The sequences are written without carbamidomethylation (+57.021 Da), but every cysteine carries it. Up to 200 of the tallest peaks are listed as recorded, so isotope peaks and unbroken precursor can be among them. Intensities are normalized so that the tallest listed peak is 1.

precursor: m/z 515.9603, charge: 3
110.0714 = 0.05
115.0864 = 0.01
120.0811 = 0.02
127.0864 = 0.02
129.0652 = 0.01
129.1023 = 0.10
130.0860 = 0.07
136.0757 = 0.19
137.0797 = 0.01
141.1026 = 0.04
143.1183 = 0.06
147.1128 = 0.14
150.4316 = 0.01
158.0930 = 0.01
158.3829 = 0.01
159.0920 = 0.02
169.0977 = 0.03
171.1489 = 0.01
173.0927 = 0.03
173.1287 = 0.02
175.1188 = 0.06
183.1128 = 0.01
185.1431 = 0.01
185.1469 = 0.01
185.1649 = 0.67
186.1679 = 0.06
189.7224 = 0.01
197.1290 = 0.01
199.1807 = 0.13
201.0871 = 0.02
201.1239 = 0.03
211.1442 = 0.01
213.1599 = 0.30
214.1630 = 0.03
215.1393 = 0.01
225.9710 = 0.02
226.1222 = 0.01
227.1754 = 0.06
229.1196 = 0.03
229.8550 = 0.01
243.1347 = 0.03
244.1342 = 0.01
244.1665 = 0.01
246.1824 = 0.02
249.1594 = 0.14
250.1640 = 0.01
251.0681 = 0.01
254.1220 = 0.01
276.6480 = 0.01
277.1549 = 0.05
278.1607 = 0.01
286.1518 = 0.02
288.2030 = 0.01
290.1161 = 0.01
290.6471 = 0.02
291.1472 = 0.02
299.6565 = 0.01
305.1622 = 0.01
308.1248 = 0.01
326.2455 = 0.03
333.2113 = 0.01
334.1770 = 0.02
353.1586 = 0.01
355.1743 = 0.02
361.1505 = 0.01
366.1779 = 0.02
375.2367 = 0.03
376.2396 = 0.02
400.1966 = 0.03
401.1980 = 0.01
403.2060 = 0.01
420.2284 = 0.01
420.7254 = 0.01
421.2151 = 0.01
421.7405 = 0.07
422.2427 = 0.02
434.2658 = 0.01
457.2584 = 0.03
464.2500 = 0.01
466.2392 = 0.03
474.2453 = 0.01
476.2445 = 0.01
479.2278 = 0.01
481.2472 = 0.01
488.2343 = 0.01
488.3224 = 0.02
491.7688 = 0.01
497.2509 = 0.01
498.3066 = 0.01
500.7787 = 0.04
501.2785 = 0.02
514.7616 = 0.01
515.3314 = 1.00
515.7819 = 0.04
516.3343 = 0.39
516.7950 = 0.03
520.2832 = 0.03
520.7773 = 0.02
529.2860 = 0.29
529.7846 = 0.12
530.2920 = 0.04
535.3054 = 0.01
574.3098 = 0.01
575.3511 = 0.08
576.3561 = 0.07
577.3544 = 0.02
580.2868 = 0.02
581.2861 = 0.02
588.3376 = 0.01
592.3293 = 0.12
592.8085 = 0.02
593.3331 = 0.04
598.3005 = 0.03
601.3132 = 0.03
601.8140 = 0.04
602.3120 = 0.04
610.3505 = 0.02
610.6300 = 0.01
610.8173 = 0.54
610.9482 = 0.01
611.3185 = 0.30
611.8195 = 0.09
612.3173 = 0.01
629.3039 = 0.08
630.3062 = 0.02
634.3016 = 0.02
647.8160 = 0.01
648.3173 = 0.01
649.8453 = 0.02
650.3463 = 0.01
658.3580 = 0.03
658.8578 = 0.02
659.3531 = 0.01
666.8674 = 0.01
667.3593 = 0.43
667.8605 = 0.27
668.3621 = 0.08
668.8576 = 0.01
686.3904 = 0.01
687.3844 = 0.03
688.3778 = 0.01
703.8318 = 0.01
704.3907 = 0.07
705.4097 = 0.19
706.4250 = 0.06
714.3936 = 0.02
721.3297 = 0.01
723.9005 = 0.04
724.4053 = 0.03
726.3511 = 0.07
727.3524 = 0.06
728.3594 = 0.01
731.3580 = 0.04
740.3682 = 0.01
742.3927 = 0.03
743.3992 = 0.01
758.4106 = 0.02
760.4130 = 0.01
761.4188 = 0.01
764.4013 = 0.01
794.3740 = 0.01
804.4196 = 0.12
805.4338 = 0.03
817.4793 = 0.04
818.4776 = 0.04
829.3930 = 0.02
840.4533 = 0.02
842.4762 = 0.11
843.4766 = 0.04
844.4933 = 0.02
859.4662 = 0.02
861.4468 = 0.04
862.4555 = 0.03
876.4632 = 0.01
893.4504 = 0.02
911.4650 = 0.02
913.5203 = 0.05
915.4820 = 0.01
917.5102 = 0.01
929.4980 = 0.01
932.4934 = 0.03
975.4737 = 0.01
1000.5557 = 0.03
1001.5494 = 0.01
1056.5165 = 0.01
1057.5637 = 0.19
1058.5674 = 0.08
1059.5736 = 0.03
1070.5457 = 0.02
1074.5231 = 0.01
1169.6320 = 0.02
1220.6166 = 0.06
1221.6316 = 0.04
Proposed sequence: VIIYGSAHLGTTSVK - 99%
Calculated monoisotopic mass: 1544.8562 Da
Precursor mass error: +1.8 ppm
Share of listed intensity explained: 58%
Backbone bonds with an ion: 14 of 14
From protein: C2 domain-containing protein (LOC118314561, A0A8D3CW24)
Residues: 46-60
Order taken from the database: none
Interpreted peaks: 185.1649 a2 | 610.8173 y12++ | 667.3593 y13++ | 611.3185 y12++ M+1 | 213.1599 b2 | 529.2860 y11++ | 667.8605 y13++ M+1 | 1057.5637 y11 | 136.0757 immonium Y | 705.4097 y7 | 249.1594 internal-IY-CO | 147.1128 y1 | 199.1807 internal-II-CO | 529.7846 y11++ M+1 | 592.3293 y6 | 842.4762 y8 | 129.1023 y1-H2O | 611.8195 y12++ M+2 | 1058.5674 y11 M+1 | 668.3621 y13++ M+2 | 704.3907 b7 | 130.0860 y1-NH3 | 421.7405 y8++ | 227.1754 internal-II | 186.1679 a2 M+1 | 1220.6166 y12 | 277.1549 internal-IY | 110.0714 immonium H | 913.5203 y9 | 602.3120 y12-NH3++ | 593.3331 y6 M+1 | 723.9005 y14++ | 601.8140 y12-H2O++ | 843.4766 y8 M+1 | 500.7787 y10++ | 724.4053 y14++ M+1 | 520.2832 y11-H2O++ | 214.1630 b2 M+1 | 658.3580 y13-H2O++ | 1059.5736 y11 M+2 | 457.2584 y9++ | 1000.5557 y10 | 326.2455 b3 | 658.8578 y13-H2O++ M+1 | 520.7773 y11-NH3++ | 501.2785 y10++ M+1 | 334.1770 internal-IYG | 246.1824 y2 | 422.2427 y8++ M+1 | 668.8576 y13++ M+3 | 333.2113 y3 | 290.1161 internal-YGS-H2O | 491.7688 y10-H2O++ | 308.1248 internal-YGS | 686.3904 b7-H2O | 250.1640 internal-IY-CO M+1 | 612.3173 y12++ M+3 | 688.3778 y7-NH3 | 353.1586 internal-GSAH | 574.3098 y6-H2O | 535.3054 y5 | 434.2658 y4 | 137.0797 immonium Y M+1 | 278.1607 internal-IY M+1
Probable co-eluting peptide: NREPTQLESLSIR, 3+, precursor 514.95. Ions: 175.1188 y1 | 288.2030 y2 | 375.2367 y3 | 400.1966 b3 | 488.3224 y4 | 575.3511 y5 | 726.3511 b6 | 817.4793 y7

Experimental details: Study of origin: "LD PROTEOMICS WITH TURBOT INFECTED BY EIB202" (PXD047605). In terms of species, the sample is from Scophthalmus maximus. Proteins were digested with trypsin. Recorded with HCD fragmentation (instrument: Q Exactive HF).